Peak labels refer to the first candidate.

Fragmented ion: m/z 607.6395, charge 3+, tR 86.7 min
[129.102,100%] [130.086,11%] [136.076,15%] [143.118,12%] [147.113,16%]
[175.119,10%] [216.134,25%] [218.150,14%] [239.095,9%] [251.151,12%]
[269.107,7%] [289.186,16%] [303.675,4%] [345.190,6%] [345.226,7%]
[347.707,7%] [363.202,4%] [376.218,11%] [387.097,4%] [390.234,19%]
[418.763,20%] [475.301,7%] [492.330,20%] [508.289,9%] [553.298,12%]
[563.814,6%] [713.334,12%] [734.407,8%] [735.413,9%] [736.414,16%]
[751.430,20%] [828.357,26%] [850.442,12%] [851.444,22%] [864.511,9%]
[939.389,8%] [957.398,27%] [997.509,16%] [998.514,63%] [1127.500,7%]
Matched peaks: y1 +K 147.113, y2 +A 218.150, y3 +A 289.186, y4 +T 390.234, y5 +Y 553.298, y6 +C(cam) 713.334, y7 +D 828.357, y8 +E 957.398, y10 +GI 1127.500, b4 492.330, b6^2+ +MA 347.707, b7 +G 751.430, b7^2+ 376.218, b8 +I 864.511, y1-H2O 129.102, y1-NH3 130.086, y8-H2O 939.389, b4-NH3 475.301, b5-NH3^2+ 303.675, b7-NH3 734.407, LH internal 251.151, HM internal 269.107, immonium Y 136.076
Peptide: KLLHMAGIEDC(cam)YTAAK - high
Formula: C79H129N21O24S2
Mass error: +0.3 ppm
Backbone bonds with an ion: 11 of 15
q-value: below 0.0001
From protein: Small ribosomal subunit protein uS5 (rps-2, P51403)
Organism: Caenorhabditis elegans
Observed mass: 1819.897 Da
Order not fixed by the main ion series: K1-H4, M5-A6
Probably mixed in: SKFDNLYGIR, charge 2, m/z 606.82; its peaks: y1 175.119, b2 216.134, y3 345.226, b3 363.202, y4 508.289, y6 735.413, y7 850.442, y8 997.509

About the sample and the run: The sample comes from Caenorhabditis elegans. The sample: material: whole animals, neuronal proteins labelled by TurboID; genotype: pan-neuronal pkc-1(A160E) gain of function; pan-neuronal TurboID; time: young adult; extract: streptavidin-enriched proteins, total peptides. Digestion protease: trypsin. Instrument = Q Exactive HF; fragmentation = HCD.